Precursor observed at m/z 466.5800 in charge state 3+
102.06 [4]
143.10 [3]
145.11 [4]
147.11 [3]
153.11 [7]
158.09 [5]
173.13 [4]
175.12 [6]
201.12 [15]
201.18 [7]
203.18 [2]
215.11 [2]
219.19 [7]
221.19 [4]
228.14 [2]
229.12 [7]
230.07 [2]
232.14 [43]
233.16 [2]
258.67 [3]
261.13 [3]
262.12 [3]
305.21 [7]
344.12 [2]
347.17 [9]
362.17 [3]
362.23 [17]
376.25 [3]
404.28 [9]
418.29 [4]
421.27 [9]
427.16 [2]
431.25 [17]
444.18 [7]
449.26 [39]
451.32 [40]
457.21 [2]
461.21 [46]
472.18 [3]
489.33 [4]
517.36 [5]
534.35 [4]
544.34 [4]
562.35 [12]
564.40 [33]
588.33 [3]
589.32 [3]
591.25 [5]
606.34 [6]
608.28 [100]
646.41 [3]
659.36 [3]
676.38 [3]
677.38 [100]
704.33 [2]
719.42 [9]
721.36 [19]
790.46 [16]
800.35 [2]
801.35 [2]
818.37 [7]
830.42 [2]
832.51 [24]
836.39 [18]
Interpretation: (itraq8)-GSLDIFNDGR [very high]
Mods: an iTRAQ 8-plex tag on the N-terminus | Elemental formula: C53[13C]7H96N17[15N]O20 | Share of listed intensity explained: 69% | Protein match: DOMON domain-containing protein (PTTT1_LOCUS41772, A0A8J9STU0) | Protein positions: 43-52 | Species: Phaeodactylum tricornutum
Ions assigned: 608.28 = y(5), 677.38 = b(4), 461.21 = y(4), 232.14 = y(2), 449.26 = b(2), 721.36 = y(6), 836.39 = y(7), 431.25 = b(2)-18, 362.23 = b(1), 790.46 = b(5), 201.12 = int. SL, 562.35 = b(3), 347.17 = y(3), 421.27 = a(2), 444.18 = y(4)-17, 818.37 = y(7)-18, 229.12 = int. LD, 175.12 = y(1), 158.09 = y(1)-17, 591.25 = y(5)-17, 173.13 = int. SL-28, 544.34 = b(3)-18, 534.35 = a(3), 659.36 = b(4)-18, 262.12 = int. FN, 230.07 = int. ND, 215.11 = y(2)-17

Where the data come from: The sample was sourced from Phaeodactylum tricornutum. Sample conditions: material: cells. Proteolysis was carried out with trypsin. Which instrument? LTQ Orbitrap Velos.